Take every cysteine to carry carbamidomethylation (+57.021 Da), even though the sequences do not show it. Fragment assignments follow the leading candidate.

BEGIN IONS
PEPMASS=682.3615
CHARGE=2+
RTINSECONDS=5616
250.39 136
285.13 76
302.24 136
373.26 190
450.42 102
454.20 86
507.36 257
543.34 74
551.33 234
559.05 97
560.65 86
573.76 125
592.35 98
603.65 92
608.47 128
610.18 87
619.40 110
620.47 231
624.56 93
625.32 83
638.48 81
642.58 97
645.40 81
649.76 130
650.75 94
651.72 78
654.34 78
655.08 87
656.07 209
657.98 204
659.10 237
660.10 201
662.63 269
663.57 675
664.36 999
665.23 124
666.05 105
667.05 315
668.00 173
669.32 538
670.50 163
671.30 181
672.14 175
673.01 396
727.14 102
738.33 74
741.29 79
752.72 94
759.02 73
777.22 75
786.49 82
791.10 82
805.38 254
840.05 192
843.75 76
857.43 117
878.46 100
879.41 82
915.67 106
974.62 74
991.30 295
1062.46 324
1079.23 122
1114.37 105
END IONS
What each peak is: 250.39 y2, 285.13 b2-17, 302.24 b2, 373.26 b3, 450.42 y4, 507.36 y5, 620.47 y6, 645.40 a5, 805.38 y8, 857.43 b7, 974.62 y9-17, 1062.46 y10, 1114.37 b10
Suggested sequence: WDAWNALGSLPK[Label:13C(6)]
P(correct): 99%
Competing matches: none in contention
Chemical formula: C58[13C]6H92N16O17
Calculated monoisotopic mass: 1362.7028 Da
Matched intensity: 19%
Cleavages seen: 7 of 11
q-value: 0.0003
Protein match: Enoyl-CoA delta isomerase 2 (Eci2, Q9WUR2)
Location: 91-102
Organism: Mus musculus
Precursor neutral mass: 1362.708 Da

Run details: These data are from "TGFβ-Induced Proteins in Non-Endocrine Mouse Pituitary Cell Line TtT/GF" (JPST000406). The analysed material came from Mus musculus. Proteins were proteolysed with trypsin. Recorded on LTQ Orbitrap. Low-resolution MS/MS; allow 0.5 m/z on fragment masses.